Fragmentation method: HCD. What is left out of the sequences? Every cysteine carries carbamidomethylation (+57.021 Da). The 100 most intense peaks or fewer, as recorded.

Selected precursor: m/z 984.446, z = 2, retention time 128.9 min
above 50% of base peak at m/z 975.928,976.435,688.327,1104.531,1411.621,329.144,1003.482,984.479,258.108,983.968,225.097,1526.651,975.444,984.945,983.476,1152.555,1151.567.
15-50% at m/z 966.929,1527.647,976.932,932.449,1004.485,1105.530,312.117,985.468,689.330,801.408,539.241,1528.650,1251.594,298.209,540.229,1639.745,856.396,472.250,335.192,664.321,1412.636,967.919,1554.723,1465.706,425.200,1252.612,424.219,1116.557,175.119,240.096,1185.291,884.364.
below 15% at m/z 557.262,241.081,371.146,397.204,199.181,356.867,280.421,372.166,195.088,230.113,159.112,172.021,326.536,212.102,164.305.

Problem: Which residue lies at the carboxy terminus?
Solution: Lysine, i.e. K.

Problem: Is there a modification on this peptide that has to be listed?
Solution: No modifications to list.

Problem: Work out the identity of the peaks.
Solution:
- a2, 230.113
- b2-18, 240.096
- b2-17, 241.081
- b2, 258.108
- b3-17, 312.117
- b3, 329.144
- y3, 335.192
- b4-18, 424.219
- b4-17, 425.200
- y4, 472.250
- b5-18, 539.241
- b5-17, 540.229
- b5, 557.262
- y6, 688.327
- y6+i, 689.330
- y7, 801.408
- y8, 932.449
- p-18^2, 975.444
- p-17^2, 975.928
- p-17^2+i, 976.435
- p-17^2+2i, 976.932
- y9, 1003.482
- y9+i, 1004.485
- y10, 1104.531
- y10+i, 1105.530
- y11, 1251.594
- y12, 1411.621
- y12+i, 1412.636
- y13, 1526.651
- y13+i, 1527.647
- y13+2i, 1528.650
- y14, 1639.745

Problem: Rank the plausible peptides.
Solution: QEALDCFTAMLSEHTSK
Certainty: 0.99

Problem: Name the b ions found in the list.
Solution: b2, b3 and b5.